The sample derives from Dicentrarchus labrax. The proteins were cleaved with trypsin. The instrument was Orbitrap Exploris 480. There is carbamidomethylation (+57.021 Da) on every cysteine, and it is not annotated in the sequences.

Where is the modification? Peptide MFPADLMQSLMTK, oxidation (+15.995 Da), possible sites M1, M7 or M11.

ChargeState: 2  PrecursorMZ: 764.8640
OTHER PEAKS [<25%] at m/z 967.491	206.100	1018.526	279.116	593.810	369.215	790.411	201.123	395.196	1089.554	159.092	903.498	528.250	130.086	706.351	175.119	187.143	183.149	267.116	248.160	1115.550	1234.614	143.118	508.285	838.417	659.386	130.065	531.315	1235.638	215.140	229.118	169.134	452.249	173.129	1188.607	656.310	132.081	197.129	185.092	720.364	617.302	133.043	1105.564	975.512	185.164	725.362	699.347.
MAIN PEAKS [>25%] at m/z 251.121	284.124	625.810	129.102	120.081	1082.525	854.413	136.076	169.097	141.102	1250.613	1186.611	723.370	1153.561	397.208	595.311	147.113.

The modification must be on M11, not on M7, to fit y3 at 395.196, y5 at 595.311 and y6 at 723.370. Ion(s) y11(2+) at 625.810, y7 at 854.413 and y9 at 1082.525: match for M11, no match for M1. It is on M11, making the peptide MFPADLMQSLM(+15.99)TK.

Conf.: 99%
Ions assigned:
- 251.121: a2
- 284.124: internal-PAD
- 625.810: y11(2+)
- 129.102: y1-18
- 120.081: imm. F
- 1082.525: y9
- 854.413: y7
- 169.097: internal-PA
- 141.102: internal-PA-28
- 1250.613: y11
- 1186.611: y11-64
- 723.370: y6
- 1153.561: y10
- 397.208: internal-PADL
- 595.311: y5
- 147.113: y1
- 967.491: y8
- 1018.526: y9-64
- 279.116: b2
- 593.810: y11-64(2+)
- 790.411: y7-64
- 201.123: internal-SL
- 395.196: y3
- 1089.554: y10-64
- 903.498: y8-64
- 528.250: internal-PADLM
- 130.086: y1-17
- 706.351: y6-17
- 248.160: y2
- 508.285: y4
- 531.315: y5-64
- 229.118: internal-DL
- 173.129: internal-SL-28
- 656.310: internal-PADLMQ
- 617.302: y11-17(2+)
- 699.347: y12(2+)